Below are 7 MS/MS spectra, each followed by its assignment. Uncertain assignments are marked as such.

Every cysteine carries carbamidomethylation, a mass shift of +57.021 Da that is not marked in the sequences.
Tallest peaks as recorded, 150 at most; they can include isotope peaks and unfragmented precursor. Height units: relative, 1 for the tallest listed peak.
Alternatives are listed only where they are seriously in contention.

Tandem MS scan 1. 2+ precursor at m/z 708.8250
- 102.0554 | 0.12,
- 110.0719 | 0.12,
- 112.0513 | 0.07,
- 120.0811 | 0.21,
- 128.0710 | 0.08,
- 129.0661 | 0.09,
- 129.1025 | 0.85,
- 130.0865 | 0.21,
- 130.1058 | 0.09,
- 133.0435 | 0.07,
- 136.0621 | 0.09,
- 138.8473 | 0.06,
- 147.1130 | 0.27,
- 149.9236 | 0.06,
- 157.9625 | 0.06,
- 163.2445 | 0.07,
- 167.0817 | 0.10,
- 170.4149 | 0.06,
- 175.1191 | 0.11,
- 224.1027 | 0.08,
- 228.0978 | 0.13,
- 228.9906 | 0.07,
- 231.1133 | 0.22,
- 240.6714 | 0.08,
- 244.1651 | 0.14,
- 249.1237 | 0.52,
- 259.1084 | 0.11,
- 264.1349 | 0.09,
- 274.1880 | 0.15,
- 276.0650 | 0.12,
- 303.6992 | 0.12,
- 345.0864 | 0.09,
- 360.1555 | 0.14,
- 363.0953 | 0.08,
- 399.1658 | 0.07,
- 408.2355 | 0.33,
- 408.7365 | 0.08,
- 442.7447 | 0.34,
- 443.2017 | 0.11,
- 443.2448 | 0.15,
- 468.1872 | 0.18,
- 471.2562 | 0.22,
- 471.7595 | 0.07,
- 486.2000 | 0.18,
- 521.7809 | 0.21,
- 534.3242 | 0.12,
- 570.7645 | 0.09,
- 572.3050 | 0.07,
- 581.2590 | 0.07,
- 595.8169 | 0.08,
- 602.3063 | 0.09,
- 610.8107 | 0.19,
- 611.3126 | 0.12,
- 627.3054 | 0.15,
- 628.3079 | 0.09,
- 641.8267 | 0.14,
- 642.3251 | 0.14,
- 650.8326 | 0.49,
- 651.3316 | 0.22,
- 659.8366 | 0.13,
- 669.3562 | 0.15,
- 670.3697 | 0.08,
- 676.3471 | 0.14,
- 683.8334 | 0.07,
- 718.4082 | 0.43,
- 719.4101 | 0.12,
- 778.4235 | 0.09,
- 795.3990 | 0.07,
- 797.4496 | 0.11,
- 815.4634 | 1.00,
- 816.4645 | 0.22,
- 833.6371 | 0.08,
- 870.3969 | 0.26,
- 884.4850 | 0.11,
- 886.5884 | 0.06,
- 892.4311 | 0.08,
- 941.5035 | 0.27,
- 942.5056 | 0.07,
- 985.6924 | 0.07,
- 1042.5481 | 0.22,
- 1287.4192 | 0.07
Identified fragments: 147.1130 [y1 +K], 534.3242 [y5], 718.4082 [y7 +PS], 815.4634 [y8 +P], 408.2355 [y8(2+)], 570.7645 [y11(2+) +TGS[Phospho]], 129.1025 [y1-H2O], 130.0865 [y1-NH3], 797.4496 [y8-H2O], 884.4850 [y9-H3PO4], 442.7447 [y9-H3PO4(2+)], 941.5035 [y10-H3PO4], 471.2562 [y10-H3PO4(2+)], 1042.5481 [y11-H3PO4], 521.7809 [y11-H3PO4(2+)], 259.1084 [b2-H2O], 360.1555 [b3-H2O], 102.0554 [a1], 249.1237 [a2], 659.8366 [prec-H3PO4(2+)], 572.3050 [int PSSATK], 120.0811 [immonium F], 130.1058 [y1-H2O M+1], 408.7365 [y8(2+) M+1], 443.2448 [y9-H3PO4(2+) M+1], 471.7595 [y10-H3PO4(2+) M+1], 719.4101 [y7 M+1], 816.4645 [y8 M+1], 942.5056 [y10-H3PO4 M+1]
Top candidate: EFTGS[Phospho]PPSSATKK (0.99)

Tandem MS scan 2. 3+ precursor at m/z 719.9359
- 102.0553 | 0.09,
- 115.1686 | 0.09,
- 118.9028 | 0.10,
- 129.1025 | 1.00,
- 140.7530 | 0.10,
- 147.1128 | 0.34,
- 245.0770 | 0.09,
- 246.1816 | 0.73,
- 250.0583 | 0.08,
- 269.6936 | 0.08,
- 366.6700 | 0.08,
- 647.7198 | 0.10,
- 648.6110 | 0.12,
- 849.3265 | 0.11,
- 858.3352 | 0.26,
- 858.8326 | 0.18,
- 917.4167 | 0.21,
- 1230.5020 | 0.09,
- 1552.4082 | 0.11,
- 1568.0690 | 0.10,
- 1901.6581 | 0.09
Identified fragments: no assignments
Top candidate: no confident match

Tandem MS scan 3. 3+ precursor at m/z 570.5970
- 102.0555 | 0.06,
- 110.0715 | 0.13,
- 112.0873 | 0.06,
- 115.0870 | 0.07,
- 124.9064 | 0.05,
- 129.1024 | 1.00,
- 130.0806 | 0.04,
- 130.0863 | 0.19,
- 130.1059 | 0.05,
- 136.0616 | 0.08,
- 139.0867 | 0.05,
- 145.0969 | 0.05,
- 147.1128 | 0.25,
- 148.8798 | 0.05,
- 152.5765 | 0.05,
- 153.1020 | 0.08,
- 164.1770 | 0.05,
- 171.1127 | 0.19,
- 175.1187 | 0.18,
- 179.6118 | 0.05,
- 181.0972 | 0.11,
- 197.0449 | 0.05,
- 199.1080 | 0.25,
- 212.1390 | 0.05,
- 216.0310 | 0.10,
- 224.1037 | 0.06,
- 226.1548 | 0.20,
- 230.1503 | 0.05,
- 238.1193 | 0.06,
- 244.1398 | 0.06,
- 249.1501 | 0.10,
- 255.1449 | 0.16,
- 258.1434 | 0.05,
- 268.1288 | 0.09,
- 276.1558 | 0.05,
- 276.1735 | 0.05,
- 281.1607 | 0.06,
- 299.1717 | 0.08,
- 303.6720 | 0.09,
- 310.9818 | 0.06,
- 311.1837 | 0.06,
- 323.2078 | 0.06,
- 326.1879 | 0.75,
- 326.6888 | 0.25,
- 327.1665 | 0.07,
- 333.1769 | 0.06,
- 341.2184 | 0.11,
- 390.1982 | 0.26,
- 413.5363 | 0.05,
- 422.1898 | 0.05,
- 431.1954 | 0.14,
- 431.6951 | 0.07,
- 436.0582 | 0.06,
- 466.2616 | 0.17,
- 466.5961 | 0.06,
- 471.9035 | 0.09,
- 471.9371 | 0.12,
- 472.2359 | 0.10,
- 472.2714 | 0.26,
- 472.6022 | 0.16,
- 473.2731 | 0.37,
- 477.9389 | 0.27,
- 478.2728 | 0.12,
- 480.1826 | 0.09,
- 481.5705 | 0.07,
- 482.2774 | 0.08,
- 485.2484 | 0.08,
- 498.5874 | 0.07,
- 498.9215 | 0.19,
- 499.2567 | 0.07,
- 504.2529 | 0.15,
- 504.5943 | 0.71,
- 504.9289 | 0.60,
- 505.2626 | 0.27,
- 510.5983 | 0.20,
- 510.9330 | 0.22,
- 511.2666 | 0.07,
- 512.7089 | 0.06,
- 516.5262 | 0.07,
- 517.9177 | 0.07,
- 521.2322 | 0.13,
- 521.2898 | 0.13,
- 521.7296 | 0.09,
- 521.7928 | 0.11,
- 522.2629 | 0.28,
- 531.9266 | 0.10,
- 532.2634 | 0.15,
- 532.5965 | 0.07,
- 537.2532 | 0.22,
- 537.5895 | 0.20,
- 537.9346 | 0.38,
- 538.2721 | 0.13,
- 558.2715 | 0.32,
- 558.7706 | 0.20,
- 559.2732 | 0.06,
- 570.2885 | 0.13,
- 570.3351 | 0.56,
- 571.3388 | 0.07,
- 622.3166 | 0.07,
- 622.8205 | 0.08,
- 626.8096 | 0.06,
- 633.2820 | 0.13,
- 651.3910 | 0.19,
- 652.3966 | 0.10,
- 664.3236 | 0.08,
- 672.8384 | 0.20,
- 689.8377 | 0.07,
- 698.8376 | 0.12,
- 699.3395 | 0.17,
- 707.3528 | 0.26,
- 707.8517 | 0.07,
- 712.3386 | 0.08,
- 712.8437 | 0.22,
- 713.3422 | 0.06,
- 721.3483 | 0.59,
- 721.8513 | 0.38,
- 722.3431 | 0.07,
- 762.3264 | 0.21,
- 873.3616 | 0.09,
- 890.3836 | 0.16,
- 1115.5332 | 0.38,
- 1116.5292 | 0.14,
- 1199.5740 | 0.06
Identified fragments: 147.1128 [y1 +K], 276.1558 [y2 +E], 333.1769 [y3 +G], 390.1982 [y4 +G], 633.2820 [y6 +NE], 762.3264 [y7 +E], 890.3836 [y8 +Q], 1115.5332 [y10 +PK], 558.2715 [y10(2+)], 622.3166 [y11(2+) +K], 672.8384 [y12(2+) +T], 199.1080 [b2 +TP], 129.1024 [y1-H2O], 130.0863 [y1-NH3], 258.1434 [y2-H2O], 873.3616 [y8-NH3], 664.3236 [y12-NH3(2+)], 707.3528 [y13-H3PO4(2+)], 181.0972 [b2-H2O], 268.1288 [b3-H3PO4], 171.1127 [a2], 537.9346 [prec-H3PO4(3+)], 102.0555 [immonium E], 130.1059 [y1-H2O M+1], 538.2721 [prec-H3PO4(3+) M+1], 558.7706 [y10(2+) M+1], 559.2732 [y10(2+) M+2], 622.8205 [y11(2+) M+1], 707.8517 [y13-H3PO4(2+) M+1], 1116.5292 [y10 M+1]
Top candidate: TPS[Phospho]TKPKQENEGGEK (0.80); else T[Phospho]PSTKPKQENEGGEK (0.10); else TPST[Phospho]KPKQENEGGEK (0.05)
The fragments leave the site open.

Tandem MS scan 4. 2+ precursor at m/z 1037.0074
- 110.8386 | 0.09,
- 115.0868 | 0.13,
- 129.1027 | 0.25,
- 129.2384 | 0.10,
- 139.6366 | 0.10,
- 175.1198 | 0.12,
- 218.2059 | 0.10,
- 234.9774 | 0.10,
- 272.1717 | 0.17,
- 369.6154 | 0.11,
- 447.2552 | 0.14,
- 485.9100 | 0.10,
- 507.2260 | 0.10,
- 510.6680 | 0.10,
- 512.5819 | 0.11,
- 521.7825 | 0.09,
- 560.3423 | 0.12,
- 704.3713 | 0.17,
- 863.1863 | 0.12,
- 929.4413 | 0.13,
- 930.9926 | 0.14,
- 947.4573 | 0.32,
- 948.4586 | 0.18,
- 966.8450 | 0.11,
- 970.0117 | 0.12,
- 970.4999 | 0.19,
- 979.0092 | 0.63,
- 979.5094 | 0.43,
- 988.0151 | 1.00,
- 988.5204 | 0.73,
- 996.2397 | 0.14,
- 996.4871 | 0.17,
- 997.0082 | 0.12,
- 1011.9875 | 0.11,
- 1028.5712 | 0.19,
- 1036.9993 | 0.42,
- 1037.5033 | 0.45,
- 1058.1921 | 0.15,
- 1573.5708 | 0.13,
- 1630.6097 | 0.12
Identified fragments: no assignments
Top candidate: no peptide assigned

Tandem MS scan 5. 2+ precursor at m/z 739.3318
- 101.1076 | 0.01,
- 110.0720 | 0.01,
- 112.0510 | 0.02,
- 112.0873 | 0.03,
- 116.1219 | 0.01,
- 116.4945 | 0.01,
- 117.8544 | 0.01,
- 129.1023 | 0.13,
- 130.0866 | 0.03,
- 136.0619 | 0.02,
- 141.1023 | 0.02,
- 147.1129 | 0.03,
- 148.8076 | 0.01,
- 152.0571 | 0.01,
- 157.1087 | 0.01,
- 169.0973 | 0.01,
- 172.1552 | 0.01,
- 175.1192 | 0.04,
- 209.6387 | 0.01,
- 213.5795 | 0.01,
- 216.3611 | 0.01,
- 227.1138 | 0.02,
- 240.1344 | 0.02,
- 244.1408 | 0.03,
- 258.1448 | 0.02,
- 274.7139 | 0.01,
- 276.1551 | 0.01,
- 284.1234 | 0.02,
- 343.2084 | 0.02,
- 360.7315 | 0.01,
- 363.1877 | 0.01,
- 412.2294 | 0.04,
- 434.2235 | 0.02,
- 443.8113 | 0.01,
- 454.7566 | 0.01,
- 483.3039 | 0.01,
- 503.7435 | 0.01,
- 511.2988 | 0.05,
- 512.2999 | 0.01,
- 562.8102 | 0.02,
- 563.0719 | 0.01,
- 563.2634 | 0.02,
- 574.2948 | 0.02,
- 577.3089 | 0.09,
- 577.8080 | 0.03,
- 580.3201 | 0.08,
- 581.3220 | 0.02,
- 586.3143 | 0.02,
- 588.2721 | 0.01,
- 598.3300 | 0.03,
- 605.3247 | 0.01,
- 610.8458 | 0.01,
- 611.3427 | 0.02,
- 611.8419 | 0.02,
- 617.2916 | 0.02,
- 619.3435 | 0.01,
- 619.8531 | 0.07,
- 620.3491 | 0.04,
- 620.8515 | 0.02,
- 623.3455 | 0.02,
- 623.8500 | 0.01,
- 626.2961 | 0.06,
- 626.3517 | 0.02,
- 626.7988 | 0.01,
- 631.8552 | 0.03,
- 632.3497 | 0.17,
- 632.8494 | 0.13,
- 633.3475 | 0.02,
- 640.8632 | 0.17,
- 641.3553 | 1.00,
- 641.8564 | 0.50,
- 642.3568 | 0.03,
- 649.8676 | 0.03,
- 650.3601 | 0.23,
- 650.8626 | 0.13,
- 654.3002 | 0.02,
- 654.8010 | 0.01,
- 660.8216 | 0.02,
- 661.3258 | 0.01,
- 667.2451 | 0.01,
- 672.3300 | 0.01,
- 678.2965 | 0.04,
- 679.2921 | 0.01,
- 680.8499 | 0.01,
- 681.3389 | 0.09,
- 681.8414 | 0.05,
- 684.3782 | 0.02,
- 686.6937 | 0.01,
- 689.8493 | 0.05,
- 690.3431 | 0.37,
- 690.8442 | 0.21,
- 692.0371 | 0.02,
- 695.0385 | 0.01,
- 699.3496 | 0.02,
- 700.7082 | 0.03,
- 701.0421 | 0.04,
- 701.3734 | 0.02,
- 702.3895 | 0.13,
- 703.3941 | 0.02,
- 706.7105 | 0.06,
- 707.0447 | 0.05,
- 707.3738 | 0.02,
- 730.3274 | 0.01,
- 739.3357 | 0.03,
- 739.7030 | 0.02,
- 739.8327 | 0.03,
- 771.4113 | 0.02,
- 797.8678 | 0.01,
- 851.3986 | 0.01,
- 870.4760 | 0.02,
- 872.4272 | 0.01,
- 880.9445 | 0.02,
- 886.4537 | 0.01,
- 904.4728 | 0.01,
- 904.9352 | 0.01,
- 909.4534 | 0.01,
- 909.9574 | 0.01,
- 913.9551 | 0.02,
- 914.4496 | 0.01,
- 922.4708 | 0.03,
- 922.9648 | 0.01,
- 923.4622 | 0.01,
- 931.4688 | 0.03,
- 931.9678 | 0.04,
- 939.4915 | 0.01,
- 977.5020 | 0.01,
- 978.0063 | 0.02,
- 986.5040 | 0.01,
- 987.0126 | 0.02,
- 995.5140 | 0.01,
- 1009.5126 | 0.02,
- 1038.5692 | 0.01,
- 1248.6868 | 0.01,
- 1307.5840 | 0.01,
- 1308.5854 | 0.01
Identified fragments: 147.1129 [y1 +K], 702.3895 [y7], 244.1408 [b2 +SR], 343.2084 [b3 +V], 129.1023 [y1-H2O], 130.0866 [y1-NH3], 684.3782 [y7-H2O], 771.4113 [y8-H3PO4], 870.4760 [y9-H3PO4], 227.1138 [b2-NH3], 412.2294 [b4-H3PO4], 511.2988 [b5-H3PO4], 678.2965 [b6-H3PO4], 617.2916 [b12-H3PO4(2+)], 690.3431 [prec-H3PO4(2+)], 730.3274 [prec-H2O(2+)], 739.3357 [prec(2+)], 101.1076 [immonium K], 112.0873 [immonium R-NH3], 512.2999 [b5-H3PO4 M+1], 679.2921 [b6-H3PO4 M+1], 690.8442 [prec-H3PO4(2+) M+1], 703.3941 [y7 M+1], 739.8327 [prec(2+) M+1]
Top candidate: SRVS[Phospho]VS[Phospho]PGRTSGK (0.90)

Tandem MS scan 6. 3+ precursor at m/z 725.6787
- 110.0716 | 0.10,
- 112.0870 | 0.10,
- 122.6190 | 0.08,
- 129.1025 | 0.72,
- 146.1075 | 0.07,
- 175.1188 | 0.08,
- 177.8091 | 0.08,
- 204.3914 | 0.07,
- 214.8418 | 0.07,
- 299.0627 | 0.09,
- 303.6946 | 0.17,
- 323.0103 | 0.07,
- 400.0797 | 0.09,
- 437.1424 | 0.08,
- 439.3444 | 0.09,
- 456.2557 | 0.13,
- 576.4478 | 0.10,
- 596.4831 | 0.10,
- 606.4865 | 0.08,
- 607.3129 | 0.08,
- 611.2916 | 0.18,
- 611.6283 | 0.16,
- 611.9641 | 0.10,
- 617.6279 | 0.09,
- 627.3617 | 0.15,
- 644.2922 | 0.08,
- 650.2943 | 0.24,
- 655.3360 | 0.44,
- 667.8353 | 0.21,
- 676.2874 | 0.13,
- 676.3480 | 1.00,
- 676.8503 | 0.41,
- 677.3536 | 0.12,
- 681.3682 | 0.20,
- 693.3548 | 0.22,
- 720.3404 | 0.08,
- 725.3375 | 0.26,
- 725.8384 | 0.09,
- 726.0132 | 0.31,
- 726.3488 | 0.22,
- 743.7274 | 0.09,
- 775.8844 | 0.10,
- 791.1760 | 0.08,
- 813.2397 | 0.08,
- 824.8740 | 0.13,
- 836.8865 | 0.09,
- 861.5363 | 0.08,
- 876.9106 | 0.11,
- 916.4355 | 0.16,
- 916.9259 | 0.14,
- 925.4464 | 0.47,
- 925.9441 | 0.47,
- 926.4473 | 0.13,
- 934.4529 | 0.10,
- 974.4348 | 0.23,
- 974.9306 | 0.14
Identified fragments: no assignments
Top candidate: not identified

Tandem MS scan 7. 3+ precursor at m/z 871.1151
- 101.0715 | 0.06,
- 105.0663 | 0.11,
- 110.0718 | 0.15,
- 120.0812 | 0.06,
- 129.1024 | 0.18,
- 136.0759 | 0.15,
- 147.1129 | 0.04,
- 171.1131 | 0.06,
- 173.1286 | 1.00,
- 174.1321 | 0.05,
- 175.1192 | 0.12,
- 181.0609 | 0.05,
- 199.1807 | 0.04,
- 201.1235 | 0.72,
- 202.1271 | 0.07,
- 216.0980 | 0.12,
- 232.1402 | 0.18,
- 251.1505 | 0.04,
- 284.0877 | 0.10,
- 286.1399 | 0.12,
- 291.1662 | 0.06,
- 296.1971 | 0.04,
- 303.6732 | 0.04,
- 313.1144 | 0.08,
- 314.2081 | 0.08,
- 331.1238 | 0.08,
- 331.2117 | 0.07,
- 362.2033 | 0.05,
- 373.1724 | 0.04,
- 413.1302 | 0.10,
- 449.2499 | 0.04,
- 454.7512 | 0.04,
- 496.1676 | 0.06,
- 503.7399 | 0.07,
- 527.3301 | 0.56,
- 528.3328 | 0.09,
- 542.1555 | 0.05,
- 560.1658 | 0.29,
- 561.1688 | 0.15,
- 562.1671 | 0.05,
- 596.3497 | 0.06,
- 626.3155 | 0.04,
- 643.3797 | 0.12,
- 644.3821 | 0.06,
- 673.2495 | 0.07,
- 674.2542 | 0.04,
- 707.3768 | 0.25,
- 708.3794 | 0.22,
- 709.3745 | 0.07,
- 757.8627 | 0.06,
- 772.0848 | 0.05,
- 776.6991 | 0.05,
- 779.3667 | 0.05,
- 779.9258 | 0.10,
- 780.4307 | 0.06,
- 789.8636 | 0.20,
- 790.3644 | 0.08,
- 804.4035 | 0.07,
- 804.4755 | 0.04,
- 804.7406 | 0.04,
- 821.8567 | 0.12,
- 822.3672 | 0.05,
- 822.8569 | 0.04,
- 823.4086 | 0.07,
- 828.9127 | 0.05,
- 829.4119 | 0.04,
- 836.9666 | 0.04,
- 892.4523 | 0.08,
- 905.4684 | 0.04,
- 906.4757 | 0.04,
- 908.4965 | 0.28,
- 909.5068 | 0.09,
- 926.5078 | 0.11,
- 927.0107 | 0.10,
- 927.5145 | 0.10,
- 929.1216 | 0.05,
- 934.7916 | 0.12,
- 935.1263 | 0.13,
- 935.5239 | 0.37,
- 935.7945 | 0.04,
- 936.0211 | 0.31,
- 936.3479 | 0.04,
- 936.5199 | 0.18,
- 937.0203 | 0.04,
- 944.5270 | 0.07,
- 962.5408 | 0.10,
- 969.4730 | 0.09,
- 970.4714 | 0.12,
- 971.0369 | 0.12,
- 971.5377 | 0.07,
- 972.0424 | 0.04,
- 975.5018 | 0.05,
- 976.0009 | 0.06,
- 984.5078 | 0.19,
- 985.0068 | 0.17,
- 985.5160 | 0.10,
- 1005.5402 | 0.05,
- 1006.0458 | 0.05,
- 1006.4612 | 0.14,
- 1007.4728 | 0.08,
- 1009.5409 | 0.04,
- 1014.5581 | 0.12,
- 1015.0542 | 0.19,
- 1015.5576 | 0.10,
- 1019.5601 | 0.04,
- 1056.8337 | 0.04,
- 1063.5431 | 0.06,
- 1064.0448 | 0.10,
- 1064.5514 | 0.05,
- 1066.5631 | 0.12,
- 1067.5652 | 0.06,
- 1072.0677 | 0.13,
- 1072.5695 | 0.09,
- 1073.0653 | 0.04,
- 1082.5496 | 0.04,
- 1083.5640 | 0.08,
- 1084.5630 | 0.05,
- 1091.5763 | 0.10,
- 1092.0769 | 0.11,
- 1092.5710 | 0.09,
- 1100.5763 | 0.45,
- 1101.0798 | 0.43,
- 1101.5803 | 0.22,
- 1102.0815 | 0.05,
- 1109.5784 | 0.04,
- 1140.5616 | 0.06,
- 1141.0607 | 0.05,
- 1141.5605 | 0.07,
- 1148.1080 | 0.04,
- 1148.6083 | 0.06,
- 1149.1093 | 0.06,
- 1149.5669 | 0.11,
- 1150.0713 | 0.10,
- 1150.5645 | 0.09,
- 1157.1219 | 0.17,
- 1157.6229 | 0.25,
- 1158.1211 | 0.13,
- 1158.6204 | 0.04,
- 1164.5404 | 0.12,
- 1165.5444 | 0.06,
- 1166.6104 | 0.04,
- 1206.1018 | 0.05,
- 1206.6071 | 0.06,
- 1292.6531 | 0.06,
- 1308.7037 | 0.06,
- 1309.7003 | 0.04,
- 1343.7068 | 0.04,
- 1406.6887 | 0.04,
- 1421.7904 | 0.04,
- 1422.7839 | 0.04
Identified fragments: 175.1192 [y1 +R], 232.1402 [y2 +G], 331.2117 [y3 +V], 527.3301 [y5 +PV], 503.7399 [y9(2+)], 1164.5404 [y11 +GT], 1406.6887 [y13 +NK], 828.9127 [y15(2+) +HL], 984.5078 [y18(2+) +PTL], 1063.5431 [y20(2+) +SA], 1149.5669 [y22(2+) +GD], 1206.1018 [y23(2+) +L], 804.4035 [y23(3+)], 201.1235 [b2 +SL], 314.2081 [b3 +L], 596.3497 [y6-H3PO4], 908.4965 [y9-H3PO4], 454.7512 [y9-H3PO4(2+)], 1009.5409 [y10-H3PO4], 1066.5631 [y11-H3PO4], 1308.7037 [y13-H3PO4], 1421.7904 [y14-H3PO4], 779.9258 [y15-H3PO4(2+)], 935.5239 [y18-H3PO4(2+)], 975.5018 [y18-H2O(2+)], 971.0369 [y19-H3PO4(2+)], 1014.5581 [y20-H3PO4(2+)], 1072.0677 [y21-H3PO4(2+)], 1100.5763 [y22-H3PO4(2+)], 1140.5616 [y22-H2O(2+)], 1157.1219 [y23-H3PO4(2+)], 296.1971 [b3-H2O], 626.3155 [b7-H2O], 173.1286 [a2], 171.1131 [int LG], 216.0980 [int SQ], 251.1505 [int LH], 286.1399 [int LGD], 331.1238 [int GDSA], 373.1724 [int LGDS], 449.2499 [int PTLH], 101.0715 [immonium Q], 110.0718 [immonium H], 174.1321 [a2 M+1], 202.1271 [b2 M+1], 528.3328 [y5 M+1], 780.4307 [y15-H3PO4(2+) M+1], 804.7406 [y23(3+) M+1], 829.4119 [y15(2+) M+1], 909.5068 [y9-H3PO4 M+1], 936.0211 [y18-H3PO4(2+) M+1], 936.5199 [y18-H3PO4(2+) M+2], 937.0203 [y18-H3PO4(2+) M+3], 971.5377 [y19-H3PO4(2+) M+1], 972.0424 [y19-H3PO4(2+) M+2], 976.0009 [y18-H2O(2+) M+1], 985.0068 [y18(2+) M+1], 985.5160 [y18(2+) M+2], 1015.0542 [y20-H3PO4(2+) M+1], 1015.5576 [y20-H3PO4(2+) M+2], 1064.0448 [y20(2+) M+1], 1064.5514 [y20(2+) M+2], 1067.5652 [y11-H3PO4 M+1], 1072.5695 [y21-H3PO4(2+) M+1], 1073.0653 [y21-H3PO4(2+) M+2], 1101.0798 [y22-H3PO4(2+) M+1], 1101.5803 [y22-H3PO4(2+) M+2], 1102.0815 [y22-H3PO4(2+) M+3], 1141.0607 [y22-H2O(2+) M+1], 1141.5605 [y22-H2O(2+) M+2], 1150.0713 [y22(2+) M+1], 1150.5645 [y22(2+) M+2], 1157.6229 [y23-H3PO4(2+) M+1], 1158.1211 [y23-H3PO4(2+) M+2], 1158.6204 [y23-H3PO4(2+) M+3], 1165.5444 [y11 M+1], 1206.6071 [y23(2+) M+1], 1309.7003 [y13-H3PO4 M+1], 1422.7839 [y14-H3PO4 M+1]
Top candidate: SLLGDSAPTLHLNKGTPSQS[Phospho]PVVGR (0.95)

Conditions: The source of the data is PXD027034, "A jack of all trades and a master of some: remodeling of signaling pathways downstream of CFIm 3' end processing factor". In terms of species, the sample is from Homo sapiens. Spectra were acquired on Q Exactive HF.